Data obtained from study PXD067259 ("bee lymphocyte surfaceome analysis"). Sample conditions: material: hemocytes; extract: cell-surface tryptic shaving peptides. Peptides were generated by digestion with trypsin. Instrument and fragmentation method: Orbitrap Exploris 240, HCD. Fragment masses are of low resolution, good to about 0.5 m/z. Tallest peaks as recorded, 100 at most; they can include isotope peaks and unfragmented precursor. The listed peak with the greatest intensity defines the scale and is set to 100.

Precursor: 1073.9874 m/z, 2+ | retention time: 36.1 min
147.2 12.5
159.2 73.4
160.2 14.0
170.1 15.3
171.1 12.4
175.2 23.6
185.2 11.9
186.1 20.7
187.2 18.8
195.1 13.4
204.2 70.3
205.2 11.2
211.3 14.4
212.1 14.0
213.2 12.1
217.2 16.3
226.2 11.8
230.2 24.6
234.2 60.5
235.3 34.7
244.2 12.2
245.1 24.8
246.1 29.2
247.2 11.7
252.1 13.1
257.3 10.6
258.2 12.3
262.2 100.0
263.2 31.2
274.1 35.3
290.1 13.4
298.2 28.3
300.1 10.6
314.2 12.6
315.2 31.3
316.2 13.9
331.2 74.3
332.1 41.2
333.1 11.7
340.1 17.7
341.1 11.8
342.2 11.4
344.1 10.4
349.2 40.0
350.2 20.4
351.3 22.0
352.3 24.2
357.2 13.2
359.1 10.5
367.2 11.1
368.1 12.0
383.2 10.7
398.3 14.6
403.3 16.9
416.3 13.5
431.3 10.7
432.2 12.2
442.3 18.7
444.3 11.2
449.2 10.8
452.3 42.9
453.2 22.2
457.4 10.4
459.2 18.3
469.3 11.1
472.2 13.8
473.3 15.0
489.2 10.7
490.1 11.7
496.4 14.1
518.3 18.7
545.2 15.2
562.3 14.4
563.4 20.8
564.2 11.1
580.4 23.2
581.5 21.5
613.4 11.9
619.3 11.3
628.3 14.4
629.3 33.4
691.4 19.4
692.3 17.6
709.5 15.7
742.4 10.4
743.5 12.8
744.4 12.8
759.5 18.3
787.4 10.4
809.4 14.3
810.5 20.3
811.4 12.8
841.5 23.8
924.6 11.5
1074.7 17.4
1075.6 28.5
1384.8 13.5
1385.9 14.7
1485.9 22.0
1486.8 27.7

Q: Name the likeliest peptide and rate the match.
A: NFSWQTSGSDDLTQQTFGK [98%]

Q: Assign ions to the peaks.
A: b2 at 262.2, b3-H2O at 331.2, W immonium at 159.2, y2 at 204.2, a2 at 234.2, y4 at 452.3, b3 at 349.2, b2-NH3 at 245.1, y5 at 580.4, y3 at 351.3, y6-NH3 at 691.4, b4-NH3 at 518.3, y7 at 809.4, y1 at 147.2, b2-H2O at 244.2